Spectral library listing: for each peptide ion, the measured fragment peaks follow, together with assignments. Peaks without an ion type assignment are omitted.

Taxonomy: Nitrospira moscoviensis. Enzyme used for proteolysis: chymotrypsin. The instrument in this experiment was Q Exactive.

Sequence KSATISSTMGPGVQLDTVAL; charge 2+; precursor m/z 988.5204
mz=203.140, abundance=27, label=y2+
mz=212.104, abundance=22, label=int(GPG)
mz=254.150, abundance=27, label=int(PGV)
mz=298.141, abundance=23, label=int(DTV-H2O)
mz=311.172, abundance=23, label=int(GPGV)
mz=312.156, abundance=52, label=int(LDT-H2O)
mz=316.152, abundance=17, label=int(DTV)
mz=330.167, abundance=23, label=int(LDT)
mz=357.177, abundance=34, label=int(QLD)
mz=370.210, abundance=21, label=b4-H2O+
mz=382.209, abundance=45, label=int(PGVQ)
mz=483.294, abundance=40, label=b5-H2O+
mz=501.306, abundance=65, label=b5+
mz=588.339, abundance=28, label=b6+
mz=600.314, abundance=17, label=b13-H2O++
mz=610.318, abundance=42, label=int(PGVQLD)
mz=673.346, abundance=17, label=b14++
mz=675.365, abundance=26, label=b7+
mz=776.420, abundance=22, label=b8+
mz=889.447, abundance=26, label=b9-H2O+
mz=907.458, abundance=64, label=b9+
mz=946.466, abundance=18, label=b10-H2O+
mz=964.479, abundance=61, label=b10+
mz=1118.558, abundance=53, label=b12+
mz=1189.624, abundance=17, label=a13+
mz=1199.611, abundance=18, label=b13-H2O+
mz=1217.619, abundance=100, label=b13+
mz=1345.684, abundance=51, label=b14+
P(correct): 99%

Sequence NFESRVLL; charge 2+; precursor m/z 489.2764
mz=72.082, abundance=36, label=imm(V)
mz=84.045, abundance=12, label=imm(E-H2O)
mz=86.097, abundance=100, label=imm(L/I)
mz=87.056, abundance=10, label=a1+
mz=102.056, abundance=10, label=imm(E)
mz=112.087, abundance=4, label=imm(R-NH3)
mz=120.081, abundance=57, label=imm(F)
mz=132.102, abundance=18, label=y1+
mz=234.124, abundance=39, label=a2+
mz=245.095, abundance=6, label=b2-NH3+
mz=245.186, abundance=4, label=y2+
mz=262.120, abundance=4, label=b2+
mz=373.184, abundance=3, label=int(ESR)
mz=472.253, abundance=4, label=int(ESRV)
mz=587.389, abundance=23, label=y5+
mz=634.297, abundance=4, label=b5+
mz=698.421, abundance=5, label=y6-H2O+
mz=716.432, abundance=22, label=y6+
P(correct): 99%

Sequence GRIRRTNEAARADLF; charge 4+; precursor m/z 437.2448
mz=166.087, abundance=64, label=y1+
mz=197.104, abundance=4, label=b2-NH3+
mz=328.523, abundance=4, label=b8+++
mz=414.211, abundance=9, label=int(ARAD)
mz=419.245, abundance=11, label=b7-NH3++
mz=427.913, abundance=4, label=b11+++
mz=451.596, abundance=6, label=b12+++
mz=451.931, abundance=7, label=b12+++ isotope
mz=483.766, abundance=8, label=b8-NH3++
mz=489.936, abundance=100, label=b13+++
mz=563.317, abundance=3, label=b10++
mz=692.371, abundance=4, label=y6+
mz=763.413, abundance=5, label=y7+
P(correct): 99%

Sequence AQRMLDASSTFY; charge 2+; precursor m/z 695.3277
mz=101.072, abundance=6, label=imm(Q)
mz=104.054, abundance=3, label=imm(M)
mz=120.081, abundance=100, label=imm(F)
mz=136.076, abundance=28, label=imm(Y)
mz=159.077, abundance=4, label=int(AS)
mz=182.082, abundance=15, label=y1+
mz=187.072, abundance=3, label=int(DA)
mz=200.104, abundance=3, label=b2+
mz=221.129, abundance=11, label=int(TF-CO)
mz=249.124, abundance=3, label=int(TF)
mz=329.149, abundance=11, label=y2+
mz=356.205, abundance=3, label=b3+
mz=600.329, abundance=4, label=b5+
mz=715.356, abundance=20, label=b6+
mz=786.396, abundance=8, label=b7+
mz=873.423, abundance=7, label=b8+
mz=942.444, abundance=4, label=b9-H2O+
mz=1033.512, abundance=7, label=a10+
mz=1043.496, abundance=15, label=b10-H2O+
mz=1061.507, abundance=7, label=b10+
P(correct): 99%